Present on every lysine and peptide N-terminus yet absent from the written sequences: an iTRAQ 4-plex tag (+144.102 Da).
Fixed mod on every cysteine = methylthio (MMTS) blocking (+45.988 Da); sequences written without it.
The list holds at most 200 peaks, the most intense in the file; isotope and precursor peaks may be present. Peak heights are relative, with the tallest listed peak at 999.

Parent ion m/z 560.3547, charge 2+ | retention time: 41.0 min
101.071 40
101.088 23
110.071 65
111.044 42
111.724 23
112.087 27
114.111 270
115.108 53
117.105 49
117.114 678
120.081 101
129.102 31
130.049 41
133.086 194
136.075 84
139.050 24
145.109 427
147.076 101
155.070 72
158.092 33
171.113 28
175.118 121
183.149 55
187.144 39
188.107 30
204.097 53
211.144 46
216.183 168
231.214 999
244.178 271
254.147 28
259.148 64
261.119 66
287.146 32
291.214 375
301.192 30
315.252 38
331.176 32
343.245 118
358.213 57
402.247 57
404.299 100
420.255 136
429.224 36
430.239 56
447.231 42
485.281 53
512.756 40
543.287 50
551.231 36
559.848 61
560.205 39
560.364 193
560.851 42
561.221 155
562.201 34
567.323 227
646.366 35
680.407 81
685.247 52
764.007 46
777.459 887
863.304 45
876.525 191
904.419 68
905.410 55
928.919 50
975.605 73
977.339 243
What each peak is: reporter ion at 114.111, reporter ion at 115.108, reporter ion at 117.105, reporter ion at 117.114, F immonium at 120.081, tag ion at 145.109, a1 at 216.183, b1 at 244.178, y1 at 291.214, a2 at 315.252, b2 at 343.245, internal-PLF at 358.213, y2-H2O at 402.247, y2 at 420.255, y3 at 567.323, y4 at 680.407, y5 at 777.459, y6 at 876.525
Ranking: {"VVPLFEK": "99%"}
PTMs: only the fixed ones; Theoretical neutral mass: 1118.6943 Da; Mass error: +0.5 ppm; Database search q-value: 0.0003; Measured neutral mass: 1118.695 Da; Stretches of unproven order: none

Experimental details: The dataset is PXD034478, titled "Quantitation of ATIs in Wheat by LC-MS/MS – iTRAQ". Species listed for the study: Triticum aestivum and Triticum turgidum subsp. durum. The sample: material: wholemeal flour (grain); extract: total extractable protein (50% 1-propanol, Tris-HCl, DTT), tryptic peptides; itraq mix: control cultivar (114, 116) and ATI-silenced line (115, 117). Peptides were produced with trypsin as the protease. Spectrometer: Q Exactive HF.